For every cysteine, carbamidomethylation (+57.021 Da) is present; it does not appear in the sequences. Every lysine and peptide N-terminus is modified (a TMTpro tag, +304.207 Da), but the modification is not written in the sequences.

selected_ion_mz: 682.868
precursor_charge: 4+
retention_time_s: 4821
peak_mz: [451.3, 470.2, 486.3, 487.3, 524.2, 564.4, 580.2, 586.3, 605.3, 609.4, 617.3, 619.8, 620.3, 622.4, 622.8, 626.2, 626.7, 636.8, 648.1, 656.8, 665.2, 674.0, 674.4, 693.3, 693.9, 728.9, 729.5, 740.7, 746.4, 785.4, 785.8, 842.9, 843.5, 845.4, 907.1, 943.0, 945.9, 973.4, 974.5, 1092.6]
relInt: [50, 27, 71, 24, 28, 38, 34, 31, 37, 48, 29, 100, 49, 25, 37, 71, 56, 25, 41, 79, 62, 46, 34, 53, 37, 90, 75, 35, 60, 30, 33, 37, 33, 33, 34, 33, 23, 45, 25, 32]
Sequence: GKDDTLFALDAGAVEFGTHR
Confidence in the match: very strong
Formula: C109[13C]14H192N28[15N]4O37 | Share of listed intensity explained: 27% | Bond coverage: 9 of 19 | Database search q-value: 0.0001 | Taxon: Streptomyces formicae | Residues whose order the peaks leave open: G1-A8, G17-R20
Fragment ions:
y4+ 470.2
y5+ 617.3
y6+ 746.4
y7+ 845.4
y9+ 973.4
y11++ 580.2
y12++ 636.8
b8++ 728.9
b10++ 842.9
b12++ 907.1
b13++ 943.0
y9+ 13C 974.5

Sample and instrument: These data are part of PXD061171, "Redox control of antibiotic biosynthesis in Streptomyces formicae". The biological material was derived from Streptomyces formicae. Protein cleavage by trypsin. Mass spectrometer Orbitrap Eclipse, fragmentation CID. Fragments were measured at unit resolution, so match them within 0.5 m/z.